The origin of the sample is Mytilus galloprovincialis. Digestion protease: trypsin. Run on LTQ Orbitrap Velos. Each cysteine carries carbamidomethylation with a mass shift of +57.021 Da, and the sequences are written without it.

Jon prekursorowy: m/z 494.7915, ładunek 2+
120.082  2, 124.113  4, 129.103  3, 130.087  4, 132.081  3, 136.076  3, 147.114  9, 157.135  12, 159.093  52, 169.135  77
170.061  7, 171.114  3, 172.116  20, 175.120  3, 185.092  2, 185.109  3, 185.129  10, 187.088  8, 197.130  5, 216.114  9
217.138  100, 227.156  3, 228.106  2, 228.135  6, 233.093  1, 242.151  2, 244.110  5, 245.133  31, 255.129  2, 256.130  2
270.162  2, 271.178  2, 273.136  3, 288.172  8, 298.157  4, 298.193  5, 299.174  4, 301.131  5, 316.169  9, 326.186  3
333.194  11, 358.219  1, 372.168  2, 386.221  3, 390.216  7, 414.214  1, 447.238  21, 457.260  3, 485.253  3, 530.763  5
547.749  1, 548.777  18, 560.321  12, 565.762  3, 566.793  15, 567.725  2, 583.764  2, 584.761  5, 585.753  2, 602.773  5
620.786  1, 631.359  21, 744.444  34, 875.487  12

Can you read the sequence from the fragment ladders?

Neutral precursor mass: 987.568 Da, from m/z 494.7915 at charge 2+.

y ions, from the C-terminus, starting at water plus a proton (19.018):
y1 147.114: +128.096 = K
y2 333.194: +186.080 = W
y3 390.216: +57.022 = G
y4 447.238: +57.022 = G
y5 560.321: +113.083 = L/I
y6 631.359: +71.038 = A
y7 744.444: +113.085 = L/I
y8 875.487: +131.043 = M
From the last y ion up to MH+: 113.09 = L/I

b ladder (N-terminus first), start = proton (1.007):
b2 245.133: +244.126 = a gap that may be F + P, or L/I + M (this step gives no order)
b3 358.219: +113.086 = L/I

The peptide that matches is IMIAIGGWK, with a calculated mass of 987.558 Da. Note that the steps do not separate L from I.

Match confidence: 0.99
Fragment matches: 129.103 (y1-H2O) | 130.087 (y1-NH3) | 147.114 (y1) | 157.135 (int IA-CO) | 159.093 (immonium W) | 171.114 (int IG) | 185.129 (int IA) | 216.114 (int GW-CO) | 217.138 (a2) | 228.135 (int IGG) | 242.151 (int AIG) | 244.110 (int GW) | 245.133 (b2) | 299.174 (int AIGG) | 301.131 (int GGW) | 316.169 (y2-NH3) | 333.194 (y2) | 358.219 (b3) | 390.216 (y3) | 414.214 (int IGGW) | 447.238 (y4) | 560.321 (y5) | 631.359 (y6) | 744.444 (y7) | 875.487 (y8)